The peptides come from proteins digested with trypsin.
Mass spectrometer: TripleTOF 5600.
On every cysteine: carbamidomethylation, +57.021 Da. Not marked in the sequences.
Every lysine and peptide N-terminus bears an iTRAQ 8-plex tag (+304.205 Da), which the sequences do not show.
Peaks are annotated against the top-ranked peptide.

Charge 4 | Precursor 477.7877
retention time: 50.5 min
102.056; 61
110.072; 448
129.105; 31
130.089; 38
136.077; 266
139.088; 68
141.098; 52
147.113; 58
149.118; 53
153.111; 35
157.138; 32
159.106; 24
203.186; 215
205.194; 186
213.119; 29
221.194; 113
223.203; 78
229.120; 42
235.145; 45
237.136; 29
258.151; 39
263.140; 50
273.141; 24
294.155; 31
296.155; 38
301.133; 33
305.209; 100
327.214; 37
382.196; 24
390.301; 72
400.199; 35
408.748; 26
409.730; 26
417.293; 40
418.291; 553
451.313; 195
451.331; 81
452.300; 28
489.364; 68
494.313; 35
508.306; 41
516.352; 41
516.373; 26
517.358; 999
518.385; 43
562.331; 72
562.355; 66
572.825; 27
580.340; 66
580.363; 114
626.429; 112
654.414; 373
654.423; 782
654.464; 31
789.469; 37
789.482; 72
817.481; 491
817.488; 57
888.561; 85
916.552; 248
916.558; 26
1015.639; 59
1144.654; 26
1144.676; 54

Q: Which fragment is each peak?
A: b2 at 517.358, b3 at 654.423, b1 at 418.291, H immonium at 110.072, Y immonium at 136.077, y1 at 451.313, y2 at 580.363, a3 at 626.429, a5 at 888.561, a1 at 390.301, a2 at 489.364, y2-H2O at 562.355, E immonium at 102.056, b6 at 1015.639, b4 at 817.488, b7 at 1144.676, internal-YV at 263.140, internal-YV-CO at 235.145, internal-VE at 229.120, b6^2+ at 508.306, internal-VHY at 400.199, internal-VH at 237.136, b5 at 916.558

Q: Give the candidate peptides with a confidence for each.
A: IVHYVVEALEK
Confidence: near certain, 99%

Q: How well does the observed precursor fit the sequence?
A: We calculate m/z 477.7908, so the error is -6.5 ppm.